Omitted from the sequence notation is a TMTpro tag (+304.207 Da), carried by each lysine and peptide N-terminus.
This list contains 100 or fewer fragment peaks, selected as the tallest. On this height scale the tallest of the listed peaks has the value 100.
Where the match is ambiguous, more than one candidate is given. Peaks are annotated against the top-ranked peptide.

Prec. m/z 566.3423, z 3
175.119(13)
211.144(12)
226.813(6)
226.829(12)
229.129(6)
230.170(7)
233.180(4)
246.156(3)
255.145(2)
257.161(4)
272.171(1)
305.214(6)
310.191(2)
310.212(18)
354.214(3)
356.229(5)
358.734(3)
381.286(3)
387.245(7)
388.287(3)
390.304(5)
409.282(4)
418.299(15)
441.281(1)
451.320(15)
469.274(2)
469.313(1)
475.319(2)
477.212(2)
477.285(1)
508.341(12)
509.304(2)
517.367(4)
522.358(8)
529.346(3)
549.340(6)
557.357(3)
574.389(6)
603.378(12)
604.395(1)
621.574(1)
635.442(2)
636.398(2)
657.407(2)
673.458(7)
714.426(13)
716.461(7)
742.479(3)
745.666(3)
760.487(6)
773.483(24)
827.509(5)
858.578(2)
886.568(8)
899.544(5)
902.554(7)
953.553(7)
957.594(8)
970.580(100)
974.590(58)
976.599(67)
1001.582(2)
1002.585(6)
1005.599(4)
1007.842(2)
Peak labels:
  451.32 y1+
  508.34 y2+
  636.40 y3+
  418.30 b1+
  517.37 b2+
  574.39 b3+
  673.46 b4+
  760.49 b5+
  974.59 b7+
  310.19 y3-NH3++
  742.48 b5-H2O+
  390.30 a1+
  305.21 cleaved tag
Call: LVGVSVDSQGK
How sure: near certain, 99%
Other possibilities: n/a
Molecular formula: C62[13C]14H131N15[15N]4O23
Calculated monoisotopic mass: 1696.0016 Da
Mass error: +2.0 ppm
Bonds covered: 9 of 10
Source protein: Glycine dehydrogenase (decarboxylating) (gcvP, Q6MPZ6)
Protein's organism: Bdellovibrio bacteriovorus
Order not fixed by the main ion series: V6-D7

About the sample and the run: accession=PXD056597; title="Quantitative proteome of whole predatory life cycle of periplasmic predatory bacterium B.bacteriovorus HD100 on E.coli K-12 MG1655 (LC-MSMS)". The sample is from Bdellovibrio bacteriovorus HD100. Cell pellets boiled in SDS/DTT, SP3 cleanup, trypsin digestion, TMTpro 18-plex labelling with pooled reference, high-pH reversed-phase prefractionation into 9 pools, nano-LC C18 DDA on Orbitrap with HCD. The sample: strain: HD100 and K-12 MG1655; material: cell pellet; genotype: wild type; medium: Ca/HEPES buffer. Digestion protease: trypsin. These spectra were measured on Orbitrap Fusion Lumos.